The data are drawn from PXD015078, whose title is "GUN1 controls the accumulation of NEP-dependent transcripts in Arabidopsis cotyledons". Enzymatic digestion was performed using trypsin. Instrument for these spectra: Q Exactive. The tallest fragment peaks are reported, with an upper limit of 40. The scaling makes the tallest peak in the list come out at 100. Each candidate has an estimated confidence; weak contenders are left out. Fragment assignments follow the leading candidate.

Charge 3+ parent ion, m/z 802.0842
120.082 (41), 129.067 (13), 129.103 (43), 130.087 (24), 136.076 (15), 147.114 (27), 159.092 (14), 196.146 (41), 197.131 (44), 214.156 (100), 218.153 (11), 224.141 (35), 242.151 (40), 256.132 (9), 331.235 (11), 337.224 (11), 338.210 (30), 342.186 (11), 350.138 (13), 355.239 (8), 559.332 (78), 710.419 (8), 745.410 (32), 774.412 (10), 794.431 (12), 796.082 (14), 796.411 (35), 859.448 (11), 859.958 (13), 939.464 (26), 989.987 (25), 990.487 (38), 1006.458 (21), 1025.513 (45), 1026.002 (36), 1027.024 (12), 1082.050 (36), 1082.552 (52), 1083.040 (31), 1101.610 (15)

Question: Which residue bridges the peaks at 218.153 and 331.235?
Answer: The observed gap, 113.082, agrees with the residue mass of leucine or isoleucine (L/I), 113.084.

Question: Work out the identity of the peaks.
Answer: y1 +K at 147.114 | y2 +A at 218.153 | y3 +L at 331.235 | y5 +PM at 559.332 | y6 +W at 745.410 | y9 +DKL at 1101.610 | y14^2 at 859.448 | y15^2 +C(+57.02) at 939.464 | y16^2 +T at 989.987 | y17^2 +A at 1025.513 | y18^2 +I at 1082.050 | b2 +QI at 242.151 | b3 +I at 355.239 | y1-18 at 129.103 | y1-17 at 130.087 | b2-18 at 224.141 | b3-18 at 337.224 | b3-17 at 338.210 | a2 at 214.156 | parent-18^3 at 796.082 | parent-17^3 at 796.411 | internal PML at 342.186 | imm W at 159.092 | y16^2 13C at 990.487 | y18^2 13C at 1082.552

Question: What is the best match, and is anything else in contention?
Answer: QIIATC(+57.02)MNDQKDKLWPMLAK, probability 99%

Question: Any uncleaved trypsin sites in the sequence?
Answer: The chain stayed uncut after K11 and K13, which makes 2.

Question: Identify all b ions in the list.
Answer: b2 and b3.